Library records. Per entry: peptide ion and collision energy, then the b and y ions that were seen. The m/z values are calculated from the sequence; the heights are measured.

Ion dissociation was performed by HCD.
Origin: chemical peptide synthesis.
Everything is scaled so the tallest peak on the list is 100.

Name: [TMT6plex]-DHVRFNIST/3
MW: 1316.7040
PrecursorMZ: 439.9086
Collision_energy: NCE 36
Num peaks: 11
120.066 17 y1
207.098 5 y2
241.632 2 b2²⁺
345.197 16 b1
369.216 15 b4²⁺
442.751 6 b5²⁺
482.256 14 b2
499.772 100 b6²⁺
556.314 3 b7²⁺
581.324 6 b3
998.537 5 b6

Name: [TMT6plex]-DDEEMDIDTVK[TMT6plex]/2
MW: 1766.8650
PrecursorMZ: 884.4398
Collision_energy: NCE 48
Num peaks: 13
345.197 54 b1
376.276 46 y1
460.224 100 b2
475.344 12 y2
576.392 18 y3
589.267 37 b3
691.419 4 y4
718.309 42 b4
804.503 3 y5
849.350 8 b5
964.377 46 b6
1192.488 10 b8
1293.535 2 b9

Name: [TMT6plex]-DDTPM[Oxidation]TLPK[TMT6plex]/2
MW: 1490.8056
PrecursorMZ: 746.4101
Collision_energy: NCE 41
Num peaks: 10
345.197 18 b1
376.276 14 y1
460.224 71 b2
473.328 100 y2
561.272 27 b3
586.413 19 y3
658.325 2 b4
687.460 6 y4
805.360 2 b5
906.408 2 b6

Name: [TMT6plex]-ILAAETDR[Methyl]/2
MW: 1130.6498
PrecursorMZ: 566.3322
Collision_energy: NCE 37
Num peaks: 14
189.135 100 y1
304.162 4 y2
343.254 45 b1
405.209 19 y3
456.338 26 b2
527.375 27 b3
534.252 3 y4
598.413 23 b4
605.289 7 y5
676.326 19 y6
727.455 23 b5
789.410 32 y7
828.503 4 b6
943.530 21 b7

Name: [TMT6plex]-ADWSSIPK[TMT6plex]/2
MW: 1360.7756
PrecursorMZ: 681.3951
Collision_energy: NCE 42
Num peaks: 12
301.207 18 b1
376.276 16 y1
416.234 71 b2
473.328 100 y2
586.413 4 y3
602.314 8 b3
673.445 3 y4
689.346 13 b4
760.477 4 y5
776.378 27 b5
889.462 7 b6
946.556 2 y6

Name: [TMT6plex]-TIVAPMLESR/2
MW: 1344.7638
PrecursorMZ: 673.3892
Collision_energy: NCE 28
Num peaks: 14
175.119 16 y1
262.151 100 y2
331.218 34 b1
444.302 35 b2
543.370 35 b3
614.407 46 b4
732.371 22 y6
803.408 21 y7
842.501 17 b6
902.476 29 y8
955.585 9 b7
1015.560 20 y9
1084.627 48 b8
1171.659 8 b9

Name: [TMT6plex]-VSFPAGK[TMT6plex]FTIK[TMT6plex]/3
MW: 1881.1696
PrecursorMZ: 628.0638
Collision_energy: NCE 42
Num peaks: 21
329.239 79 b1
376.276 81 y1
416.271 96 b2
489.360 33 y2
547.871 6 y5²⁺
563.339 58 b3
573.358 19 b7²⁺
576.381 16 y6²⁺
590.407 36 y3
611.900 11 y7²⁺
646.892 11 b8²⁺
660.426 100 y8²⁺
697.416 13 b9²⁺
731.429 17 b5
733.960 18 y9²⁺
737.476 33 y4
753.958 7 b10²⁺
777.476 40 y10²⁺
788.450 7 b6
1151.755 5 y6
1319.845 10 y8

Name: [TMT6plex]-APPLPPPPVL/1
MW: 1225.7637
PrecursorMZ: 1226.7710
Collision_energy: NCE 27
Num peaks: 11
301.207 6 b1
398.260 4 b2
425.276 13 y4
522.329 10 y5
608.397 62 b4
619.381 100 y6
705.450 14 b5
732.465 1 y7
802.502 2 b6
926.571 75 y9
1095.676 3 b9

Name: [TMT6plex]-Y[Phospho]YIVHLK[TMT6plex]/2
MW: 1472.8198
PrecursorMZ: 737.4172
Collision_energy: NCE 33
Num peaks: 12
376.276 95 y1
473.200 51 b1
489.360 100 y2
626.419 62 y3
636.263 22 b2
725.487 37 y4
749.347 42 b3
838.571 9 y5
848.416 51 b4
985.475 56 b5
1001.635 20 y6
1098.559 19 b6

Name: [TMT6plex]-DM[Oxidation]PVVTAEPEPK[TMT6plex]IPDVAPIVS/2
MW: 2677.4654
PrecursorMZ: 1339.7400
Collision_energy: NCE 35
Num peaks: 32
205.118 10 y2
318.202 6 y3
345.197 92 b1
415.255 58 y4
486.292 15 y5
492.233 63 b2
589.285 7 b3
688.354 37 b4
787.422 44 b5
797.440 26 y8
860.490 2 y14²⁺
884.981 76 b12²⁺
888.470 19 b6
910.524 5 y9
941.523 100 b13²⁺
959.507 17 b7
990.050 2 b14²⁺
1047.563 78 b15²⁺
1088.550 51 b8
1097.098 36 b16²⁺
1132.616 60 b17²⁺
1181.142 6 b18²⁺
1185.602 2 b9
1237.684 15 b19²⁺
1287.219 14 b20²⁺
1314.645 18 b10
1364.835 30 y11
1590.930 19 y13
1719.973 2 y14
1791.010 4 y15
1882.040 3 b13
1892.058 3 y16

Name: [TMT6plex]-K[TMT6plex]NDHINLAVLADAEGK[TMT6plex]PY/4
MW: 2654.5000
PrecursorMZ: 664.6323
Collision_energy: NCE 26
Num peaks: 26
279.134 100 y2
394.233 5 b6³⁺
408.753 5 b3²⁺
431.927 11 b7³⁺
455.607 42 b8³⁺
488.629 45 b9³⁺
526.324 26 b10³⁺
533.824 3 b5²⁺
550.003 11 b11³⁺
588.345 61 b12³⁺
590.846 8 b6²⁺
612.024 8 b13³⁺
636.392 5 y3
647.388 11 b7²⁺
655.039 5 b14³⁺
682.906 47 b8²⁺
693.413 32 y4
732.440 76 b9²⁺
788.982 29 b10²⁺
793.132 92 b16³⁺
822.456 13 y5
824.501 13 b11²⁺
882.014 18 b12²⁺
893.493 3 y6
917.533 8 b13²⁺
1008.520 5 y7

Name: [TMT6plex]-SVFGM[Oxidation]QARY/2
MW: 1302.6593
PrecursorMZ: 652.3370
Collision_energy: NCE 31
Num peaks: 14
182.081 26 y1
317.202 100 b1
338.182 12 y2
409.219 16 y3
416.271 93 b2
537.278 30 y4
561.800 70 b8²⁺
563.339 81 b3
741.335 14 y6
767.396 47 b5
888.403 37 y7
895.455 26 b6
966.492 16 b7
987.472 19 y8

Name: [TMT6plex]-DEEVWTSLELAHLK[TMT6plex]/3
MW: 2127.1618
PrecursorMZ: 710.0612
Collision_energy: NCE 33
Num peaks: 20
313.713 69 y3²⁺
345.197 31 b1
349.232 22 y4²⁺
376.276 100 y1
405.774 11 y5²⁺
489.360 100 y2
603.282 33 b3
626.419 79 y3
697.456 54 y4
702.351 84 b4
810.540 18 y5
888.430 28 b5
939.582 12 y6
989.478 18 b6
1076.510 21 b7
1139.699 6 y8
1189.594 5 b8
1318.636 18 b9
1431.720 6 b10
1502.758 10 b11